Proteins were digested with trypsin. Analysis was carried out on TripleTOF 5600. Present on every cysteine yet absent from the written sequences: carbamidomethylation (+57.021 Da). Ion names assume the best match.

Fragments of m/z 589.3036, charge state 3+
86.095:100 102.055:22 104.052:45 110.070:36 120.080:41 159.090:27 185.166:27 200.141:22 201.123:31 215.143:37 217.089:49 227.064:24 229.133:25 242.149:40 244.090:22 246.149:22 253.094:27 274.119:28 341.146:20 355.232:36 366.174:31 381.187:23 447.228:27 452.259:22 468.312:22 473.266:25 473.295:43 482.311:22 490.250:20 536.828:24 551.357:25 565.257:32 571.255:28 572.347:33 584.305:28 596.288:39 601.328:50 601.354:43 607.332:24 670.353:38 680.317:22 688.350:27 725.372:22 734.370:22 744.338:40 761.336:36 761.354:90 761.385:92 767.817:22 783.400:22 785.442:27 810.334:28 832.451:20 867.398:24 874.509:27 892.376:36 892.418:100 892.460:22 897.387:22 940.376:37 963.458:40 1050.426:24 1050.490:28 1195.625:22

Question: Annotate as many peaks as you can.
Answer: 473.295 y4, 601.354 y5 +Q, 761.385 y6 +C, 381.187 y6 2+, 892.418 y7 +M, 963.458 y8 +A, 1050.490 y9 +S, 242.149 b2 +LQ, 355.232 b3 +L, 468.312 b4 +L, 874.509 b8, 229.133 y2-NH3, 584.305 y5-NH3, 744.338 y6-NH3, 551.357 b5-H2O, 785.442 b7-H2O, 86.095 imm L/I, 104.052 imm M, 120.080 imm F

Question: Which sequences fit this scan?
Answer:
#1 LQLLTFSAMCQNLAR (secure, 99%)

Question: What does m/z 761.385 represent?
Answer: That's y6 at m/z 761.385, in other words the last 6 residues (CQNLAR), charge 1+.